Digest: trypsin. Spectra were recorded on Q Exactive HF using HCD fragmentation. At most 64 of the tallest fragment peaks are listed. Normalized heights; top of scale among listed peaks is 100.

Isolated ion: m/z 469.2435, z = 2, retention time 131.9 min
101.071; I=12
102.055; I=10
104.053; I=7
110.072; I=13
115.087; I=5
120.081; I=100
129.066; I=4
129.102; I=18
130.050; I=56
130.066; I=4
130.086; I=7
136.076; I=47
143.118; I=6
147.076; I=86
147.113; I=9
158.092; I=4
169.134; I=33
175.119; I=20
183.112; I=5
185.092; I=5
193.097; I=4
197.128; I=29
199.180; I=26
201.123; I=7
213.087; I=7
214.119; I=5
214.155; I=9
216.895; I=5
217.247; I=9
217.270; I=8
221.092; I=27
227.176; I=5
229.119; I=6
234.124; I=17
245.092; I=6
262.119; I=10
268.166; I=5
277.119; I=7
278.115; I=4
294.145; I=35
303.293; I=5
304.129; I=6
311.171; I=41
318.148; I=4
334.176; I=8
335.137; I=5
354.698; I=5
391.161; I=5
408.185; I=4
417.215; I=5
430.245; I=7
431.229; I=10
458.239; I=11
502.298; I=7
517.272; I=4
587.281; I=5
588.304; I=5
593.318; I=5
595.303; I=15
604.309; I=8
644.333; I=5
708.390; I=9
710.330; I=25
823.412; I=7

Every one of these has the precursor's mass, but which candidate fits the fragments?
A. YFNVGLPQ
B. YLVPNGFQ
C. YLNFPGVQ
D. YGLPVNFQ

Candidate D.

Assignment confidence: 0.99
Peak annotations: y1 at 147.076, y2 at 294.145, y3 at 408.185, y5 at 604.309, b2 at 221.092, b3 at 334.176, b4 at 431.229, b6 at 644.333, y1-H2O at 129.066, y1-NH3 at 130.050, y2-NH3 at 277.119, y3-NH3 at 391.161, y5-NH3 at 587.281, a2 at 193.097, int(PV-CO) at 169.134, int(PV) at 197.128, int(VN) at 214.119, int(NF-CO) at 234.124, int(NF) at 262.119, int(GLP) at 268.166, int(PVN) at 311.171, int(PVNF) at 458.239, imm Q at 101.071, imm F at 120.081, imm Y at 136.076